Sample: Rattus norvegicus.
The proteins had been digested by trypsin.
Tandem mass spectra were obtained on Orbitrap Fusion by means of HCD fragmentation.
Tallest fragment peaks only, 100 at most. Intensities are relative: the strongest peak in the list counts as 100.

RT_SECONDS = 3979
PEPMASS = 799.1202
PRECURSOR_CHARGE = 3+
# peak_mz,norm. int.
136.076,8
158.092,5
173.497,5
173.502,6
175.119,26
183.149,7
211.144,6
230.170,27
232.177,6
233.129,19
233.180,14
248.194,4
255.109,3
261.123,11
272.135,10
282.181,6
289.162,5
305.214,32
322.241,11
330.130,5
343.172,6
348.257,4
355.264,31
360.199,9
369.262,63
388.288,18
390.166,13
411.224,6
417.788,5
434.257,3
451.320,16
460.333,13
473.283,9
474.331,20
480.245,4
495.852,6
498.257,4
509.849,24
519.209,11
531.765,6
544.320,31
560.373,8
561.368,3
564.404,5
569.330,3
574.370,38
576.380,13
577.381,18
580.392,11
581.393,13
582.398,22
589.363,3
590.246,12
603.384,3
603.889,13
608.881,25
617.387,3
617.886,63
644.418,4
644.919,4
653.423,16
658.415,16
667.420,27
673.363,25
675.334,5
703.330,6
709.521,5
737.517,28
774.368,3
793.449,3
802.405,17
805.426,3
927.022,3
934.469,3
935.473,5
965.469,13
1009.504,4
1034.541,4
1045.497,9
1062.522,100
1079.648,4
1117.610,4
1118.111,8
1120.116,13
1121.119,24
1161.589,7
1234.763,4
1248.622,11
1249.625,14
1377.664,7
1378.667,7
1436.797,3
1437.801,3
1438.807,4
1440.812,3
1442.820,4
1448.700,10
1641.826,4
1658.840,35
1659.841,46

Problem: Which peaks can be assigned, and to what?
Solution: y1 = 175.12, y2 = 289.16, y3 = 360.20, y4 = 473.28, y5 = 544.32, y6 = 673.36, y7 = 802.41, y8 = 965.47, y9 = 1062.52, y9++ = 531.77, y10 = 1161.59, y11 = 1248.62, y12 = 1377.66, y13 = 1448.70, y15 = 1658.84, b1 = 737.52, b1++ = 369.26, b2++ = 417.79, b3++ = 474.33, b4++ = 509.85, b5++ = 574.37, b6 = 1234.76, b6++ = 617.89, b7++ = 667.42, y1-NH3 = 158.09, y2-NH3 = 272.14, y3-NH3 = 343.17, y9-NH3 = 1045.50, y15-NH3 = 1641.83, b6-H2O++ = 608.88, b7-H2O++ = 658.42, a1 = 709.52, parent-NH3+++ = 793.45, PL-CO internal = 183.15, PL internal = 211.14, PY-CO internal = 233.13, PY internal = 261.12, PLA internal = 282.18, EEA internal = 330.13, PYE internal = 390.17, PLAE internal = 411.22, PLAES internal = 498.26, PYEE internal = 519.21, PYEEA internal = 590.25, PYEEAL internal = 703.33, Y immonium = 136.08, whole tag = 305.21, y11 isotope = 1249.63, y12 isotope = 1378.67, y15 isotope = 1659.84

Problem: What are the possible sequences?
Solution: [+304.2071]-K[+304.2071]PLAESVPYEEALANR - secure, 99%

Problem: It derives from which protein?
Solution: Protein phosphatase 1 regulatory subunit 21 (Ppp1r21, F1LYZ8), residues 533 to 548.

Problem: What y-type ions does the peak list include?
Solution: y1, y2, y3, y4, y5, y6, y7, y8, y9, y10, y11, y12, y13 and y15.

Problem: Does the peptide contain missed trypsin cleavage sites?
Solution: Missed sites: 0.

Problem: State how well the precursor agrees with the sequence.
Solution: The deviation from the calculated m/z of 799.1207 is -0.7 ppm.